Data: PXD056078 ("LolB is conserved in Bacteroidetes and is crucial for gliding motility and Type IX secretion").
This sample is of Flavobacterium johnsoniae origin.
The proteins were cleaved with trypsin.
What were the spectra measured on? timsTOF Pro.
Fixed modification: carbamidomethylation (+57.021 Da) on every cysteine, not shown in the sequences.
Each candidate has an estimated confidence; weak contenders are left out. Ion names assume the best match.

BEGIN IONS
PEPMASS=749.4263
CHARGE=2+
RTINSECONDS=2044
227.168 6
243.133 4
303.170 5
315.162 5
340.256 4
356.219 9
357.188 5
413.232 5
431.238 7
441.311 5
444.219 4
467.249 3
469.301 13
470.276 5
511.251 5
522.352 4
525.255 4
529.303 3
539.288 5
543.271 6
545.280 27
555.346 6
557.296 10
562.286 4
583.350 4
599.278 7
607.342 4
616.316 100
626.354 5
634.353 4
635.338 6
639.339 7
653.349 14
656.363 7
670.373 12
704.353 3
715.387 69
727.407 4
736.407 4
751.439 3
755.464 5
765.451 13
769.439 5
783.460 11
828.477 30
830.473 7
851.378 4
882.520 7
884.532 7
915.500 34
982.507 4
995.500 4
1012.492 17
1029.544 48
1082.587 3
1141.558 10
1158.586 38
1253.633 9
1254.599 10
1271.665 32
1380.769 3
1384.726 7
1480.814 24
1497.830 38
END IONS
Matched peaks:
431.238,y_3
545.280,y_4
616.316,y_5
715.387,y_6
828.477,y_7
915.500,y_8
1029.544,y_9
1158.586,y_10
1271.665,y_11
340.256,b_3
469.301,b_4
583.350,b_5
670.373,b_6
783.460,b_7
882.520,b_8
599.278,y_5-NH3
1141.558,y_10-NH3
653.349,b_6-NH3
765.451,b_7-H2O
555.346,a_5
755.464,a_7
1497.830,precursor
243.133,int. IE
356.219,int. LIE
Suggested sequence: ILIENSLVANQQR
ID confidence: almost certain, 99%
Modifications: none
Formula: C64H112N20O21
Theoretical neutral mass: 1496.8311 Da
Precursor mass error: +4.6 ppm
Backbone bonds with an ion: 9 of 12
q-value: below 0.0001
Precursor neutral mass: 1496.838 Da
Order taken from the database: Q11-R13